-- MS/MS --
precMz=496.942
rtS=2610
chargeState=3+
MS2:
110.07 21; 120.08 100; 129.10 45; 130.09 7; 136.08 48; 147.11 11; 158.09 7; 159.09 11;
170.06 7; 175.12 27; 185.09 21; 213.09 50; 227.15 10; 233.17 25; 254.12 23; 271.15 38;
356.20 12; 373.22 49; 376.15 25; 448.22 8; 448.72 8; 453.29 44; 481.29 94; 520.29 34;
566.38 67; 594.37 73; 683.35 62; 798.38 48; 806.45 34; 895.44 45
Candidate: NRPIIPDYFPTR (almost certain, 99%)
Elemental formula: C69H105N19O18
Theoretical neutral mass: 1487.7885 Da
Explained intensity: 86%
Backbone bonds with an ion: 8 of 11
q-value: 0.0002
Labelled peaks: 120.08 -> F immonium | 481.29 -> b(4) | 594.37 -> b(5) | 566.38 -> a(5) | 683.35 -> y(5) | 213.09 -> PD internal | 373.22 -> y(3) | 136.08 -> Y immonium | 798.38 -> y(6) | 895.44 -> y(7) | 453.29 -> a(4) | 271.15 -> b(2) | 806.45 -> b(7) | 520.29 -> y(4) | 175.12 -> y(1) | 376.15 -> PDY internal | 254.12 -> b(2)-NH3 | 185.09 -> PD-CO internal | 356.20 -> y(3)-NH3 | 448.22 -> y(7)^2 | 158.09 -> y(1)-NH3

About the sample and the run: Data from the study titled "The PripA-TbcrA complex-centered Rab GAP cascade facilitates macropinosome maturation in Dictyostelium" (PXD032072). In terms of species, the sample is from Dictyostelium discoideum. The proteins underwent trypsin digestion. Spectra from Q Exactive, fragmentation method HCD.